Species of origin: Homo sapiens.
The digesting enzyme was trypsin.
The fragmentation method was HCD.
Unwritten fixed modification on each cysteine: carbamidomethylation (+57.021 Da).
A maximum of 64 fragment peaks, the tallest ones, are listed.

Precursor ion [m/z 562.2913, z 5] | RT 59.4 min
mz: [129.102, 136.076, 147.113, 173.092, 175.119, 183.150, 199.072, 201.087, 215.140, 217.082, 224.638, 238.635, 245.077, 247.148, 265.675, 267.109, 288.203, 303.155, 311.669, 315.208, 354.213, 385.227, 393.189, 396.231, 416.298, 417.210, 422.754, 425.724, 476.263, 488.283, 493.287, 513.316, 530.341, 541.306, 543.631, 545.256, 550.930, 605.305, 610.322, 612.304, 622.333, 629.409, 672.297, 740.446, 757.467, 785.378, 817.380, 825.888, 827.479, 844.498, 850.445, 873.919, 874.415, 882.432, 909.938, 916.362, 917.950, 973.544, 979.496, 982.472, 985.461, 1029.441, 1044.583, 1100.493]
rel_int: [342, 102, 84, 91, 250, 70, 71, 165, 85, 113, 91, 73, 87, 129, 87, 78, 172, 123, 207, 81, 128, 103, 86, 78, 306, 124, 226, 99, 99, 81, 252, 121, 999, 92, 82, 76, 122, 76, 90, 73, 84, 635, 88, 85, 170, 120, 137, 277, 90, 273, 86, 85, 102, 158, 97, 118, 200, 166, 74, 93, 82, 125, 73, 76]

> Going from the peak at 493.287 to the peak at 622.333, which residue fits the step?
With a residue mass of 129.043, glutamate (E) matches the gap of 129.046.

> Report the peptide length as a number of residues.
Peptide length = 24 residues.

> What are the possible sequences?
KVQHELDEAEERADIAESQVNKLR (very high)

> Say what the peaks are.
ion	m/z
y1 +R	175.119
y2 +L	288.203
y3 +K	416.298
y4 +N	530.341
y4++	265.675
y5 +V	629.409
y5++	315.208
y6 +Q	757.467
y7 +S	844.498
y7++	422.754
y8 +E	973.544
y9 +A	1044.583
y14+++	543.631
y16+++ +AE	610.322
b4	493.287
b4++	247.148
b5 +E	622.333
b5++	311.669
b7 +LD	850.445
b7++	425.724
b14++	825.888
b14+++	550.930
b15++ +I	882.432
b16++ +A	917.950
b16+++	612.304
b17++ +E	982.472
y4-NH3	513.316
y6-NH3	740.446
y7-NH3	827.479
b4-NH3	476.263
b4-NH3++	238.635
b5-NH3	605.305
b5-NH3++	303.155
b7-NH3++	417.210
b14-NH3++	817.380
b15-NH3++	873.919
int. EA-CO	173.092
int. ES-H2O	199.072
int. EA	201.087
int. ES	217.082
int. DE	245.077
int. HE	267.109
b15-NH3++ isotope	874.415

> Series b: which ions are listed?
b4, b5, b7, b14, b15, b16 and b17.